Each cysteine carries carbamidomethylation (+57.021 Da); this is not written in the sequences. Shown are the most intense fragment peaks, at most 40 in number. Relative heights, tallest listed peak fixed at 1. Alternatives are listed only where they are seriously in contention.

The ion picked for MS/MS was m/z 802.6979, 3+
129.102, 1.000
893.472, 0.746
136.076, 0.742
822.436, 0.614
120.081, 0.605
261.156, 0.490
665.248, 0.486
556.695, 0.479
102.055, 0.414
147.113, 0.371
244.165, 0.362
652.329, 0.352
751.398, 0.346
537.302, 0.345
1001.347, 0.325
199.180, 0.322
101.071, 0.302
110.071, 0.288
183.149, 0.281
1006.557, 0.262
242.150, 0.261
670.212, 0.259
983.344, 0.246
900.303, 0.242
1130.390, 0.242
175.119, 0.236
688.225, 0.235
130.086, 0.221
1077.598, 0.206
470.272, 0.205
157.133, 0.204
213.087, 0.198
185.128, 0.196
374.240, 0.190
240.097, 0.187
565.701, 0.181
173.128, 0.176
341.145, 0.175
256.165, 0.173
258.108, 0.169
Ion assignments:
- y1 +K, 147.113
- y2 +N, 261.156
- y3 +I, 374.240
- y4 +Y, 537.302
- y5 +D, 652.329
- y6 +V, 751.398
- y7 +A, 822.436
- y8 +A, 893.472
- y9 +L, 1006.557
- y10 +A, 1077.598
- b6, 688.225
- b8 +PD, 900.303
- b9 +T, 1001.347
- b10 +E, 1130.390
- y1-H2O, 129.102
- y1-NH3, 130.086
- b6-H2O, 670.212
- b9-H2O, 983.344
- a1, 102.055
- internal AL-CO, 157.133
- internal AL, 185.128
- internal DP, 213.087
- internal EQ-H2O, 240.097
- internal AAV, 242.150
- internal AAL, 256.165
- internal EQ, 258.108
- imm(Q), 101.071
- imm(Y), 136.076
Call: EPACDDPDTEQAALAAVDYINK
Confidence in the match: confident
Mods: only the fixed ones; Chemical formula: C101H156N26O40S; Precursor error: +1.1 ppm; Backbone bonds with an ion: 14 of 21; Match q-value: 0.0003; Source protein: Alpha-2-HS-glycoprotein (AHSG, P12763); Location: 29-50; Protein's organism: Bos taurus; Order taken from the database: E1-D6, P7-D8, Q11-A12

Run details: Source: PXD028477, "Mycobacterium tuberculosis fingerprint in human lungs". The study covers Homo sapiens and Mycobacterium tuberculosis H37Rv. Enzyme: trypsin. Data were collected on Q Exactive HF-X.